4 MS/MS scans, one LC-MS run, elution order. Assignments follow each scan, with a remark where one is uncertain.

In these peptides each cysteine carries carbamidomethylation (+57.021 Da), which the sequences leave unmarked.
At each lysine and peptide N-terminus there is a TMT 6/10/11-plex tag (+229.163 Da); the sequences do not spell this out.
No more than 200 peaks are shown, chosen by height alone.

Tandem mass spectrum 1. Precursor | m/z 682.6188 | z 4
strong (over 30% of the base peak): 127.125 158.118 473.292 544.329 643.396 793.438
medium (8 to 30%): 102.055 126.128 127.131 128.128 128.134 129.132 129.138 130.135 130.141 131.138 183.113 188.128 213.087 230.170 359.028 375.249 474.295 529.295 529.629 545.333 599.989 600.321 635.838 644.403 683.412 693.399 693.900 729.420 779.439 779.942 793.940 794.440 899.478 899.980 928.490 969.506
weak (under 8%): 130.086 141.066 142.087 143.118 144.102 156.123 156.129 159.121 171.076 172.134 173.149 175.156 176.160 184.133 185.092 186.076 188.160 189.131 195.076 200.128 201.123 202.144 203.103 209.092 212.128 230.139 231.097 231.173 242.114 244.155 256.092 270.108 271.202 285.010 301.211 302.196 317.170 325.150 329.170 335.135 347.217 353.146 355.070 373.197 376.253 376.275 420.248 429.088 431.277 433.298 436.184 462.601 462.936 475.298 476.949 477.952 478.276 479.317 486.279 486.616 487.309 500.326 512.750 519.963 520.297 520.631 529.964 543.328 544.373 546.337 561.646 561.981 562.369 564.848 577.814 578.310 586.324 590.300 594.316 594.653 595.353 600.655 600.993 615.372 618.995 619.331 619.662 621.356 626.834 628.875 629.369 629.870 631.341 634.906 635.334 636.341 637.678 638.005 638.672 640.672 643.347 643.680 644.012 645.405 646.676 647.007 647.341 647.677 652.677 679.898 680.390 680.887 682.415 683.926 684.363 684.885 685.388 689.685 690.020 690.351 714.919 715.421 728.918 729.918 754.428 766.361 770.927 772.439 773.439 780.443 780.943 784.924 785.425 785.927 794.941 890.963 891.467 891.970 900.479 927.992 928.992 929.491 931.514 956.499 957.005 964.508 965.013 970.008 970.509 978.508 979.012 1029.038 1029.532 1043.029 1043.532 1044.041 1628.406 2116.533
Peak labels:
m/z 544.329: y3+
m/z 473.292: y2+
m/z 127.125: tag reporter
m/z 793.438: b9++
m/z 643.396: y4+
m/z 793.940: b9++ isotope
m/z 545.333: y3+ isotope
m/z 126.128: tag reporter
m/z 899.478: b11++
m/z 127.131: tag reporter
m/z 529.629: b9+++ isotope
m/z 230.170: whole tag
m/z 128.134: tag reporter
m/z 899.980: b11++ isotope
m/z 129.138: tag reporter
m/z 129.132: tag reporter
m/z 794.440: b9++ 2nd isotope
m/z 131.138: tag reporter
m/z 130.141: tag reporter
m/z 529.295: b9+++
m/z 644.403: y4+ isotope
m/z 600.321: b11+++ isotope
m/z 213.087: PD internal
m/z 128.128: tag reporter
m/z 729.420: b8++ isotope
m/z 130.135: tag reporter
m/z 969.506: b13-H2O++
m/z 102.055: imm. E
m/z 928.490: b12++ isotope
m/z 599.989: b11+++
m/z 474.295: y2+ isotope
m/z 693.399: b7++
m/z 693.900: b7++ isotope
m/z 970.008: b13-H2O++ isotope
m/z 376.275: y1+
m/z 728.918: b8++
m/z 629.369: b6++
m/z 270.108: PDG internal
m/z 772.439: y5+
m/z 900.479: b11++ 2nd isotope
m/z 618.995: b12+++
m/z 629.870: b6++ isotope
m/z 754.428: y5-H2O+
m/z 529.964: b9+++ 2nd isotope
m/z 794.941: b9++ 3rd isotope
m/z 927.992: b12++
m/z 619.331: b12+++ isotope
m/z 928.992: b12++ 2nd isotope
m/z 561.646: b10+++
m/z 1043.029: b14++
m/z 784.924: b9-NH3++
m/z 970.509: b13-H2O++ 2nd isotope
m/z 1043.532: b14++ isotope
m/z 500.326: b4++
m/z 619.662: b12+++ 2nd isotope
m/z 462.936: b7+++ isotope
m/z 185.092: PD-CO internal
m/z 600.655: b11+++ 2nd isotope
m/z 546.337: y3+ 2nd isotope
m/z 231.173: whole tag isotope
m/z 684.885: b7-NH3++
m/z 462.601: b7+++
m/z 785.425: b9-NH3++ isotope
m/z 475.298: y2+ 2nd isotope
m/z 645.405: y4+ 2nd isotope
m/z 231.097: TE internal
m/z 891.467: b11-NH3++ isotope
m/z 564.848: b5++
m/z 600.993: b11+++ 3rd isotope
m/z 486.279: b8+++
m/z 1044.041: b14++ 2nd isotope
m/z 978.508: b13++
m/z 890.963: b11-NH3++
m/z 773.439: y5+ isotope
m/z 561.981: b10+++ isotope
m/z 729.918: b8++ 2nd isotope
m/z 652.677: b13+++
m/z 891.970: b11-NH3++ 2nd isotope
m/z 785.927: b9-NH3++ 2nd isotope
m/z 929.491: b12++ 3rd isotope
m/z 203.103: TE-CO internal
Likeliest peptide: QKQREEQAEPDGTEVAD[Dehydrated]K
Confidence: 0.90
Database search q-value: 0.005 | Precursor neutral mass: 2726.446 Da | Order taken from the database: Q1-R4

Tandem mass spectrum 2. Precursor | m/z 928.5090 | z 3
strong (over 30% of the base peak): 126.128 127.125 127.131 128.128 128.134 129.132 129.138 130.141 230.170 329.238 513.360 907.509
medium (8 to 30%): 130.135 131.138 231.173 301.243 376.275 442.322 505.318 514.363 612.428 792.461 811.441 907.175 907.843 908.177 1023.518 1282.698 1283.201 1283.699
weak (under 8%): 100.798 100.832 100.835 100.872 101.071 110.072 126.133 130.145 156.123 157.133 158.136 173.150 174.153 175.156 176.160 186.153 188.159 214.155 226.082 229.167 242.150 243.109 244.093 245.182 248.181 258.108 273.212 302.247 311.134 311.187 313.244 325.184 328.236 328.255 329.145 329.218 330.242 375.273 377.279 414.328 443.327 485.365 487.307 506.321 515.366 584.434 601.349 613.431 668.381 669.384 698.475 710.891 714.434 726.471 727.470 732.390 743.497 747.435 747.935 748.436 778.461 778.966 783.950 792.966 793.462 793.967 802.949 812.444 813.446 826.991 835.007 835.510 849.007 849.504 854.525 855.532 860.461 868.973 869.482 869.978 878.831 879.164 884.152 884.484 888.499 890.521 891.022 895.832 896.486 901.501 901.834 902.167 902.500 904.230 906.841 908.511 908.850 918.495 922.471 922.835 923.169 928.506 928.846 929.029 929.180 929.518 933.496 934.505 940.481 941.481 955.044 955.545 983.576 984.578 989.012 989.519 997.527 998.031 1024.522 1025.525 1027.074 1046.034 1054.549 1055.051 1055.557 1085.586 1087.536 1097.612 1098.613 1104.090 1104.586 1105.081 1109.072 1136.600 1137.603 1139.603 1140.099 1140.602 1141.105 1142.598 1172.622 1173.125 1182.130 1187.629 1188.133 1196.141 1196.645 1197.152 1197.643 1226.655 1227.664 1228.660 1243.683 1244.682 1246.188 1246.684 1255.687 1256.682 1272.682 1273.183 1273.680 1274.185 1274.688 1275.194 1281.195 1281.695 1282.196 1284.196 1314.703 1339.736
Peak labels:
m/z 230.170: whole tag
m/z 127.125: tag reporter
m/z 126.128: tag reporter
m/z 329.238: b1+
m/z 907.509: precursor-CH4SO+++ isotope
m/z 128.128: tag reporter
m/z 130.141: tag reporter
m/z 128.134: tag reporter
m/z 127.131: tag reporter
m/z 129.138: tag reporter
m/z 513.360: b3+
m/z 129.132: tag reporter
m/z 376.275: y1+
m/z 907.843: precursor-CH4SO+++ 2nd isotope
m/z 442.322: b2+
m/z 301.243: a1+
m/z 907.175: precursor-CH4SO+++
m/z 130.135: tag reporter
m/z 131.138: tag reporter
m/z 612.428: b4+
m/z 908.177: precursor-CH4SO+++ 3rd isotope
m/z 1023.518: y6-CH4SO+
m/z 505.318: y2+
m/z 792.461: b10++
m/z 514.363: b3+ isotope
m/z 811.441: y4+
m/z 231.173: whole tag isotope
m/z 668.381: y3+
m/z 792.966: b10++ isotope
m/z 726.471: b5+
m/z 1024.522: y6-CH4SO+ isotope
m/z 1136.600: y7-CH4SO+
m/z 443.327: b2+ isotope
m/z 330.242: b1+ isotope
m/z 812.444: y4+ isotope
m/z 613.431: b4+ isotope
m/z 414.328: a2+
m/z 940.481: y5+
m/z 377.279: y1+ isotope
m/z 854.525: b6+
m/z 928.846: precursor+++ isotope
m/z 849.007: b11++
m/z 929.180: precursor+++ 2nd isotope
m/z 302.247: a1+ isotope
m/z 849.504: b11++ isotope
m/z 983.576: b7+
m/z 1137.603: y7-CH4SO+ isotope
m/z 793.462: b10++ 2nd isotope
m/z 1140.099: b15++
m/z 485.365: a3+
m/z 487.307: y2-H2O+
m/z 929.518: precursor+++ 3rd isotope
m/z 984.578: b7+ isotope
m/z 1226.655: b9+
m/z 1140.602: b15++ isotope
m/z 584.434: a4+
m/z 928.506: precursor+++
m/z 506.321: y2+ isotope
m/z 669.384: y3+ isotope
m/z 1025.525: y6-CH4SO+ 2nd isotope
m/z 1227.664: b9+ isotope
m/z 727.470: b5+ isotope
m/z 101.071: imm. Q
m/z 1097.612: b8+
m/z 941.481: y5+ isotope
m/z 1098.613: b8+ isotope
m/z 1228.660: b9+ 2nd isotope
m/z 922.471: y5-H2O+
m/z 813.446: y4+ 2nd isotope
m/z 783.950: b10-NH3++
m/z 126.133: tag reporter
m/z 258.108: QE internal
m/z 515.366: b3+ 2nd isotope
m/z 601.349: NEK internal
m/z 243.109: NQ internal
m/z 1141.105: b15++ 2nd isotope
m/z 226.082: EN-H2O internal
m/z 922.835: precursor-NH3+++
m/z 855.532: b6+ isotope
m/z 714.434: NEKL internal
m/z 698.475: a5+
m/z 793.967: b10++ 3rd isotope
m/z 923.169: precursor-NH3+++ isotope
m/z 130.145: tag reporter
m/z 244.093: EN internal
Likeliest peptide: VLAVNQENEKLM[Oxidation]EE[Methyl]YEK
Confidence: 0.85
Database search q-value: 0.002 | Source protein: Alpha-actinin-3 (Actn3, O88990) | Precursor neutral mass: 2782.505 Da | Order taken from the database: none

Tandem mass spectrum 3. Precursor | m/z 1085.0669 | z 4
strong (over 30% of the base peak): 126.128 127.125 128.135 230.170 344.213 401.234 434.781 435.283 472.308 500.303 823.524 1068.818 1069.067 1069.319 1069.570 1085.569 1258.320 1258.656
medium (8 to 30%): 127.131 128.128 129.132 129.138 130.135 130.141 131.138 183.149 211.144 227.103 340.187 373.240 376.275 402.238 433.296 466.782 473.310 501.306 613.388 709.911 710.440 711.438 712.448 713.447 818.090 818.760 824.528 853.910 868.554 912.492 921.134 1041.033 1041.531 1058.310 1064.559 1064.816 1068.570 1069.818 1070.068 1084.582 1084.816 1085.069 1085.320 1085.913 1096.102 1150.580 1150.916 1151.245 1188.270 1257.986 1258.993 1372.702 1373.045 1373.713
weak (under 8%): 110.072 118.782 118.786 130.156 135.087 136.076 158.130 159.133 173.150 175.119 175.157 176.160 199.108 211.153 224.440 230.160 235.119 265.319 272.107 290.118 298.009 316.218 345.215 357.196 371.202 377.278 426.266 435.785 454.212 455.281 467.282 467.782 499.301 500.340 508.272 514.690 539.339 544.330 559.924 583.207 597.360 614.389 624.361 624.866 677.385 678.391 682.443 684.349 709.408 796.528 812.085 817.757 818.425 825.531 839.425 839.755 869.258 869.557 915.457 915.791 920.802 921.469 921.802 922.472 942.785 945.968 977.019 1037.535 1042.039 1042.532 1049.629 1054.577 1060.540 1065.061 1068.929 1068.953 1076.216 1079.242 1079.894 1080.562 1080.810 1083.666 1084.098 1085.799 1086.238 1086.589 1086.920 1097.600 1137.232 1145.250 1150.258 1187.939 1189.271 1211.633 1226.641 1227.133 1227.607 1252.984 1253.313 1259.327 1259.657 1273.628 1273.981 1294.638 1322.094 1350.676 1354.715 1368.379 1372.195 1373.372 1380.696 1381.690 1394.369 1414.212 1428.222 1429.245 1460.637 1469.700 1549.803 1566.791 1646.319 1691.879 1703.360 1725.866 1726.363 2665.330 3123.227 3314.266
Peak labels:
m/z 500.303: b3+
m/z 401.234: b2+
m/z 472.308: a3+
m/z 1069.319: precursor-CH4SO++++ 3rd isotope
m/z 1068.818: precursor-CH4SO++++ isotope
m/z 1069.067: precursor-CH4SO++++ 2nd isotope
m/z 230.170: whole tag
m/z 127.125: tag reporter
m/z 434.781: y6-CH4SO++
m/z 823.524: b6+
m/z 126.128: tag reporter
m/z 128.135: tag reporter
m/z 344.213: b1+
m/z 435.283: y6-CH4SO++ isotope
m/z 129.132: tag reporter
m/z 130.141: tag reporter
m/z 128.128: tag reporter
m/z 501.306: b3+ isotope
m/z 130.135: tag reporter
m/z 613.388: y4-CH4SO+
m/z 129.138: tag reporter
m/z 710.440: b5+
m/z 127.131: tag reporter
m/z 1068.570: precursor-CH4SO++++
m/z 131.138: tag reporter
m/z 340.187: LPE internal
m/z 824.528: b6+ isotope
m/z 473.310: a3+ isotope
m/z 376.275: y1+
m/z 373.240: a2+
m/z 868.554: y6-CH4SO+
m/z 711.438: b5+ isotope
m/z 402.238: b2+ isotope
m/z 466.782: y6++
m/z 1096.102: b18++
m/z 433.296: y2+
m/z 136.076: imm. Y
m/z 316.218: a1+
m/z 435.785: y6-CH4SO++ 2nd isotope
m/z 614.389: y4-CH4SO+ isotope
m/z 110.072: imm. H
m/z 869.557: y6-CH4SO+ isotope
m/z 467.782: y6++ 2nd isotope
m/z 682.443: a5+
m/z 467.282: y6++ isotope
m/z 1049.629: b8+
m/z 678.391: y4+ isotope
m/z 371.202: DRV internal
m/z 345.215: b1+ isotope
m/z 825.531: b6+ 2nd isotope
m/z 377.278: y1+ isotope
m/z 597.360: b4+
m/z 677.385: y4+
Likeliest peptide: NGVPLLPELYSVPPDRVDEEYQNPHTVDRVPM[Oxidation]GK picked at isotope +2
Confidence: 0.65
Other possibilities: NGVPLLPELYSVPPDRVDEEYQN[Deamidated]PHTVDRVPM[Oxidation]GK picked at isotope +1 (0.10); NGVPLLPELYSVPPDRVDEEYQNPHTVDRVP[Oxidation]MGK picked at isotope +2 (0.05); NGVPLLPELYSVPPDRVDEEYQ[Deamidated]NPHTVDRVPM[Oxidation]GK picked at isotope +1 (0.05)
Source protein: Phosphorylase b kinase regulatory subunit alpha, skeletal muscle isoform (Phka1, P18826) | Precursor neutral mass: 4336.238 Da (M+2 peak)

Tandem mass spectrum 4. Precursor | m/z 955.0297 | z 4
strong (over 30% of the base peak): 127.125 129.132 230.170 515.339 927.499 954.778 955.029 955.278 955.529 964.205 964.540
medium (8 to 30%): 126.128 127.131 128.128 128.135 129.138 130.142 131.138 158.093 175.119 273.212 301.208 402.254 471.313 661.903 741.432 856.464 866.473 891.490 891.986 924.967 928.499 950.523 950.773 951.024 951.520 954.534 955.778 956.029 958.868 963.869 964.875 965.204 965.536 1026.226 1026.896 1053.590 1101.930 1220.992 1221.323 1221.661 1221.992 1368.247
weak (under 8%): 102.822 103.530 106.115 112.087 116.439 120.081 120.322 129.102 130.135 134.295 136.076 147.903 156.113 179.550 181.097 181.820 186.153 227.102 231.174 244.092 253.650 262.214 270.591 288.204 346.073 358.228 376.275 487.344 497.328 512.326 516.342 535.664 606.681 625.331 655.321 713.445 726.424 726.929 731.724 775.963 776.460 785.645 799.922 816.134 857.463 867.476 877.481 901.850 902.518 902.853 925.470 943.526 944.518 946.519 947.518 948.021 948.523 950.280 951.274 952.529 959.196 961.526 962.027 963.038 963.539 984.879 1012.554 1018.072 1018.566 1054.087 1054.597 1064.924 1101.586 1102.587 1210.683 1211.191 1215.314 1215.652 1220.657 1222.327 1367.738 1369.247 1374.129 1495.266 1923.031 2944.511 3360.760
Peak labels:
m/z 955.278: precursor++++ 2nd isotope
m/z 955.529: precursor++++ 3rd isotope
m/z 127.125: tag reporter
m/z 955.029: precursor++++ isotope
m/z 964.205: y23+++ isotope
m/z 230.170: whole tag
m/z 964.540: y23+++ 2nd isotope
m/z 515.339: b3+
m/z 129.132: tag reporter
m/z 927.499: b7+
m/z 954.778: precursor++++
m/z 402.254: b2+
m/z 963.869: y23+++
m/z 964.875: y23+++ 3rd isotope
m/z 127.131: tag reporter
m/z 175.119: y1+
m/z 891.490: b15++
m/z 301.208: b1+
m/z 950.773: precursor-NH3++++ isotope
m/z 950.523: precursor-NH3++++
m/z 928.499: b7+ isotope
m/z 129.138: tag reporter
m/z 891.986: b15++ isotope
m/z 131.138: tag reporter
m/z 741.432: b5+
m/z 126.128: tag reporter
m/z 661.903: y9++
m/z 128.135: tag reporter
m/z 1053.590: y16++
m/z 158.093: y1-NH3+
m/z 128.128: tag reporter
m/z 130.142: tag reporter
m/z 273.212: a1+
m/z 951.024: precursor-NH3++++ 2nd isotope
m/z 866.473: y7+
m/z 516.342: b3+ isotope
m/z 130.135: tag reporter
m/z 1054.087: y16++ isotope
m/z 901.850: y21+++
m/z 962.027: y14++ isotope
m/z 497.328: b3-H2O+
m/z 867.476: y7+ isotope
m/z 625.331: y5+
m/z 775.963: y11++
m/z 776.460: y11++ isotope
m/z 487.344: a3+
m/z 1054.597: y16++ 2nd isotope
m/z 112.087: imm. R-NH3
m/z 961.526: y14++
m/z 244.092: NE internal
m/z 950.280: precursor-H2O++++
m/z 726.424: y10++
m/z 231.174: whole tag isotope
m/z 227.102: PE internal
m/z 1018.072: y15++
m/z 726.929: y10++ isotope
m/z 1018.566: y15++ isotope
m/z 951.274: precursor-NH3++++ 3rd isotope
m/z 136.076: imm. Y
m/z 288.204: y2+
Likeliest peptide: ATLPEADGERQSILAIQNEVEKVIQSYSIR picked at isotope +1
Confidence: 0.95
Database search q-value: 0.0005 | Source protein: Alpha-actinin-2 (Actn2, Q9JI91) | Precursor neutral mass: 3816.090 Da (M+1 peak) | Order taken from the database: P4-E5, A6-D7, G8-E9, R10-L14, Q17-E19, K22-V23, I24-Q25, S26-S28

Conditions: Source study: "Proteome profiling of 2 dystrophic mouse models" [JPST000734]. The sample originates from Mus musculus. The protease here was trypsin. Mass spectrometer: Q Exactive. Fragmentation method: HCD.